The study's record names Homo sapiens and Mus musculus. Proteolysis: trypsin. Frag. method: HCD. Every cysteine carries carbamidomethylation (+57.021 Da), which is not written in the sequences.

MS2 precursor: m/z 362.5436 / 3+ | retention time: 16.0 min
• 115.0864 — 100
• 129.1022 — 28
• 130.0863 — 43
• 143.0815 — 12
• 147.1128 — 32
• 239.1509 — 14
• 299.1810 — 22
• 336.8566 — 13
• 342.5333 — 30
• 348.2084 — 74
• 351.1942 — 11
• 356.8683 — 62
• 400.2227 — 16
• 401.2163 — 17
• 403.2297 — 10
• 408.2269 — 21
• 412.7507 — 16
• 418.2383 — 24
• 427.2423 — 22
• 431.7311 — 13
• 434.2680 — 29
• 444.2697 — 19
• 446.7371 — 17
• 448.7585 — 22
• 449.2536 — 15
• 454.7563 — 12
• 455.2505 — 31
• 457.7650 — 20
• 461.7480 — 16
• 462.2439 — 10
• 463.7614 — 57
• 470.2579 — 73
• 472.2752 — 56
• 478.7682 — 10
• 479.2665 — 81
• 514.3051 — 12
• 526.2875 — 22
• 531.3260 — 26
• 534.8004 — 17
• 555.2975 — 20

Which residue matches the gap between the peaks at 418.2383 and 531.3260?
For a gap of 113.0877, the match is leucine or isoleucine (L/I), with residue mass 113.0841.

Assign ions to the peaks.
115.0864 -> a1; 470.2579 -> b7^2; 356.8683 -> precursor-NH3^3; 463.7614 -> y7-NH3^2; 472.2752 -> y7^2; 130.0863 -> y1-NH3; 147.1128 -> y1; 129.1022 -> y1-H2O; 531.3260 -> y4; 418.2383 -> y3; 427.2423 -> b3; 299.1810 -> b2; 555.2975 -> b4; 401.2163 -> y3-NH3; 412.7507 -> b6^2; 400.2227 -> y3-H2O; 461.7480 -> b7-NH3^2; 143.0815 -> b1; 514.3051 -> y4-NH3

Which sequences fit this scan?
1. [+43.0058]-VRQQIRDK	85%

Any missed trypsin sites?
n = 2; after R2 and R6.

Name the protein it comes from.
Complexin-2 (CPLX2, Q6PUV4, Homo sapiens), residues 62 to 69.

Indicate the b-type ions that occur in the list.
b1, b2, b3, b4, b6 and b7.